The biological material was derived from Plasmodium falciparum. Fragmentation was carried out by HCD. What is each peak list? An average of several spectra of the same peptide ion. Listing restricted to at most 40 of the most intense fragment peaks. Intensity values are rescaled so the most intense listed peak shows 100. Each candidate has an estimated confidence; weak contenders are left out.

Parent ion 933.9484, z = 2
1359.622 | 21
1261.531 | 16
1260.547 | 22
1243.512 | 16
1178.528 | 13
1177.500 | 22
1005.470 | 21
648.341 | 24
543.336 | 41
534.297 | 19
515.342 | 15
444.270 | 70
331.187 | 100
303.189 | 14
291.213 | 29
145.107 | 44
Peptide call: (+144.10)-WIVM(+15.99)GDNNENNEK(+144.10) (secure, 99%)
Molecular formula: C73[13C]6H123N21[15N]2O27S; Calculated monoisotopic mass: 1865.8821 Da; Share of listed intensity explained: 94%; Bonds covered: 8 of 12; Order not shown by the fragments: G5-D6, N7-E9, N11-E12
Explained peaks: 145.11 (tag ion) | 291.21 (y1) | 303.19 (a1) | 331.19 (b1) | 444.27 (b2) | 515.34 (a3) | 534.30 (y3) | 543.34 (b3) | 648.34 (y4) | 1005.47 (y7) | 1177.50 (y9) | 1260.55 (y10-CH4SO) | 1261.53 (y10-CH4SO isotope) | 1359.62 (y11-CH4SO)